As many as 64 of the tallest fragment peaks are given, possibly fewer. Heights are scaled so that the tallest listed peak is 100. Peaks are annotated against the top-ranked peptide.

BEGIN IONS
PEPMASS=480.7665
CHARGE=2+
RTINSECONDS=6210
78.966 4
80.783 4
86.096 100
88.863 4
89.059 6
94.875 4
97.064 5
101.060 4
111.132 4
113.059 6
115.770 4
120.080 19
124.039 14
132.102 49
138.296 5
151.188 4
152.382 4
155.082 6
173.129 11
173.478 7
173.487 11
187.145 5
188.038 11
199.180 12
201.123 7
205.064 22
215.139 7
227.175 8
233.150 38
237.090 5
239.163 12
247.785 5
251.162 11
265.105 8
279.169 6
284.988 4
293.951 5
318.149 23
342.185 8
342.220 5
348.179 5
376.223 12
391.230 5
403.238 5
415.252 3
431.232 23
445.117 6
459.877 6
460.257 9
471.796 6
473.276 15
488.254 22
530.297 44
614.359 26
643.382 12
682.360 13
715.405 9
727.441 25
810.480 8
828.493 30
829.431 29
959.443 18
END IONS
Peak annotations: 86.096 immonium L/I, 120.080 immonium F, 132.102 y1, 155.082 internal GP, 199.180 internal LL-CO, 205.064 b2, 227.175 internal LL, 279.169 y2, 318.149 b3, 376.223 y3, 403.238 a4, 431.232 b4, 460.257 a5, 473.276 y4, 488.254 b5, 530.297 y5, 643.382 y6, 682.360 b7, 829.431 b8
Putative peptide: GM[Oxidation]LLGPPFL - 99%
Mods: oxidation on M2; Molecular formula: C46H73N9O11S; Monoisotopic mass: 959.5150 Da; Error: +3.6 ppm; Share of listed intensity explained: 53%; Cleavages seen: 7 of 8; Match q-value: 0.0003; From protein: Zinc finger protein 641 (ZNF641, Q96N77); Residues: 235-243; Taxon: Homo sapiens; Measured neutral mass: 959.518 Da; Stretches of unproven order: G1-M2

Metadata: In terms of species, the sample is from Homo sapiens. Conditions of this sample: run type: fraction series; strain: SK-N-MC expressing HLA-A*02:01; material: cells; health: Ewing sarcoma; treatment: untreated; extract: HLA class I peptides (bb7.2 immunoprecipitation); fraction: 7. Keep in mind that nobody digested this sample with a protease before measuring it. Run on Orbitrap Fusion.